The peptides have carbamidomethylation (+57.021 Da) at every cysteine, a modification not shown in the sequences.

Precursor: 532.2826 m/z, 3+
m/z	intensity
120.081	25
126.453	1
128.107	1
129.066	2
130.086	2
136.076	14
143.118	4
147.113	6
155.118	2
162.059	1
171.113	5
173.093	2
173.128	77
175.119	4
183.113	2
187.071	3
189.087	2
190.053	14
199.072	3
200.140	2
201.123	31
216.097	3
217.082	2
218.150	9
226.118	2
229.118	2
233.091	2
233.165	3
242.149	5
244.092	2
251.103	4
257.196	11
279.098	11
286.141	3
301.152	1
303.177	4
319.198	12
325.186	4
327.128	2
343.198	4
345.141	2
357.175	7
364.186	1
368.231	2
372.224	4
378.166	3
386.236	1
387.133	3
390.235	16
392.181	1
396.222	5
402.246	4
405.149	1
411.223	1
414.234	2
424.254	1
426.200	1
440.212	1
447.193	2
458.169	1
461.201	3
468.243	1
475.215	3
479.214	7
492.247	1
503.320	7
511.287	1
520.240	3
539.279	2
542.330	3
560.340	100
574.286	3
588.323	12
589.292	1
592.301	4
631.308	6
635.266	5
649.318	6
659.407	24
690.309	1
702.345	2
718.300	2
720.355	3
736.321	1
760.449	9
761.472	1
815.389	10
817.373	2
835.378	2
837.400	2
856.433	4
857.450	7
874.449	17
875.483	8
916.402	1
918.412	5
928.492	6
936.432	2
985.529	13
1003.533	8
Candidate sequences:
1. TVYDLGADTVGIATAK 0.99
Elemental formula: C70H115N17O25
Calculated mass: 1593.8250 Da
Error: +0.6 ppm
Taxon: Sordaria macrospora
Observed mass: 1593.826 Da
Peptide ends: one end was not made by the enzyme
Order not fixed by the main ion series: T1-V2
Marked peaks: 147.113 [y1] | 218.150 [y2] | 319.198 [y3] | 390.235 [y4] | 503.320 [y5] | 560.340 [y6] | 659.407 [y7] | 760.449 [y8] | 875.483 [y9] | 1003.533 [y11] | 411.223 [y13+++] | 201.123 [b2] | 364.186 [b3] | 479.214 [b4] | 592.301 [b5] | 649.318 [b6] | 720.355 [b7] | 835.378 [b8] | 936.432 [b9] | 130.086 [y1-NH3] | 200.140 [y2-H2O] | 372.224 [y4-H2O] | 542.330 [y6-H2O] | 985.529 [y11-H2O] | 183.113 [b2-H2O] | 461.201 [b4-H2O] | 574.286 [b5-H2O] | 631.308 [b6-H2O] | 702.345 [b7-H2O] | 817.373 [b8-H2O] | 918.412 [b9-H2O] | 173.128 [a2] | 129.066 [internal GA] | 143.118 [internal LG-CO] | 171.113 [internal LG] | 173.093 [internal AT] | 187.071 [internal AD] | 189.087 [internal DT-CO] | 199.072 [internal DT-H2O] | 217.082 [internal DT] | 229.118 [internal DL] | 242.149 [internal LGA] | 244.092 [internal GAD] | 251.103 [internal YD-CO] | 279.098 [internal YD] | 286.141 [internal DLG] | 343.198 [internal GIAT] | 345.141 [internal GADT] | 357.175 [internal DLGA] | 378.166 [internal VYD] | 392.181 [internal YDL] | 136.076 [Y immonium]

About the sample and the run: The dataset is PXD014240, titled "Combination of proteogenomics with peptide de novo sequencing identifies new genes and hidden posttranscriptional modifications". The sample material stems from Sordaria macrospora. Proteogenomics study refining the genome annotation of the model fungus Sordaria macrospora by combining database searches, six-frame translation and de novo peptide sequencing. Wild-type mycelium was grown in different media (BMM, CM, SWG) and for different times (2 to 7 days) to cover developmental and physiological states, including detection of A-to-I RNA editing events. The sample: strain: R19027 (wild type); genotype: wild type; genome: PRJNA391581; material: mycelium; time: 7 days; medium: BMM liquid medium; method: trypsin digestion, pH 8. Proteolytic enzyme: trypsin.